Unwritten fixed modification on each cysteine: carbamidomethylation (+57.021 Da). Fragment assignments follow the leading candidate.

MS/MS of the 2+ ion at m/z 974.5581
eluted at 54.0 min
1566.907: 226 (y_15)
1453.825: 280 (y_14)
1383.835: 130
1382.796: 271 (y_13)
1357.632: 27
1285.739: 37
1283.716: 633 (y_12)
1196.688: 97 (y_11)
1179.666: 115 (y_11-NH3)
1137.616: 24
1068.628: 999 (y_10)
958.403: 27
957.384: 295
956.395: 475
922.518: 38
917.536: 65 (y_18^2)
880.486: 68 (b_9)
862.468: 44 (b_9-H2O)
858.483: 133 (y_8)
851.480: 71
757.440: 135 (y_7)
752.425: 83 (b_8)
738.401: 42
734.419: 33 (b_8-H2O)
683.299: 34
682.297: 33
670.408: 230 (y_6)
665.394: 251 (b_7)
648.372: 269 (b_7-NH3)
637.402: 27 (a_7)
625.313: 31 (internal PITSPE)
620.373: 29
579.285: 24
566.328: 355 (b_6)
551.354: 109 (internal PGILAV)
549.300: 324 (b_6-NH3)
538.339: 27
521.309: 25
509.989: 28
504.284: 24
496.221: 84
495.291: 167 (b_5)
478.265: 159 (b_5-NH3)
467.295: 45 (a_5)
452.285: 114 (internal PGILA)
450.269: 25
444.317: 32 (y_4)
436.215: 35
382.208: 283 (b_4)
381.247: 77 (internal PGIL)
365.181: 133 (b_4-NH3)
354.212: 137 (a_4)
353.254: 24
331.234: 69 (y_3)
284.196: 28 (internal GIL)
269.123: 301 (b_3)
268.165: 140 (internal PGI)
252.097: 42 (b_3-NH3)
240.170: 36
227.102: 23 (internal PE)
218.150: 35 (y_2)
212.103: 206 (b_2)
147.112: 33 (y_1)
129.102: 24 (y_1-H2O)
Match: NPGILAVSQPITSPEILAK (confidence 99%)
PTMs: none
Calculated mass: 1947.1041 Da
Precursor error: -1.2 ppm
Intensity explained: 81%
Bonds covered: 16 of 18
Protein match: Fermitin family homolog 2 (FERMT2, Q96AC1)
Position in protein: 217-235
Neutral mass: 1947.102 Da
Order not shown by the fragments: P10-I11, P14-E15

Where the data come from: The sample was sourced from Homo sapiens. The experiment used HCD for fragmentation.